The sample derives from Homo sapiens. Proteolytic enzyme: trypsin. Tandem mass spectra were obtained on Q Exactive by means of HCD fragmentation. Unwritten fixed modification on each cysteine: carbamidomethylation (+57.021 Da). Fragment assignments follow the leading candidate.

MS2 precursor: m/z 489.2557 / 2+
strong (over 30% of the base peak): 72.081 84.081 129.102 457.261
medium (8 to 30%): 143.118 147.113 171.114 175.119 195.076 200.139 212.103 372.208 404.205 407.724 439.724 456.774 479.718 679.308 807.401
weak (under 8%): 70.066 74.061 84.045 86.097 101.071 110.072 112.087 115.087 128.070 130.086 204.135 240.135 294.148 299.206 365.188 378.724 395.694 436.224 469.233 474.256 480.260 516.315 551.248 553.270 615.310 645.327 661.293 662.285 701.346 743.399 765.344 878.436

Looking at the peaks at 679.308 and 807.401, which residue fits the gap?
Gap: 128.093 | Match: lysine (K) | Residue mass: 128.095

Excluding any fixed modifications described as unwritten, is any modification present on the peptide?
Yes, the peptide carries oxidation on M8.

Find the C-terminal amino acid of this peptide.
K, lysine.

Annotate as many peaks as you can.
imm. V: 72.081
imm. Q-NH3: 84.045
imm. K-NH3: 84.081
imm. Q: 101.071
y1-H2O: 129.102
y1-NH3: 130.086
a2: 143.118
y1: 147.113
b2: 171.114
y2: 294.148
b3: 299.206
y3: 365.188
y7-CH4SO++: 372.208
y7-NH3++: 395.694
y7++: 404.205
y8-CH4SO++: 407.724
y4: 436.224
y8++: 439.724
p-CH4SO++: 457.261
y5: 551.248
y6-CH4SO: 615.310
y6-H2O: 661.293
y6-NH3: 662.285
y6: 679.308
y7-CH4SO: 743.399
y7: 807.401
y8: 878.436

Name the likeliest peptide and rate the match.
VAKQDAAM(+15.99)K (almost certain)

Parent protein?
Double-stranded RNA-specific adenosine deaminase (ADAR, P55265), residues 556 to 564.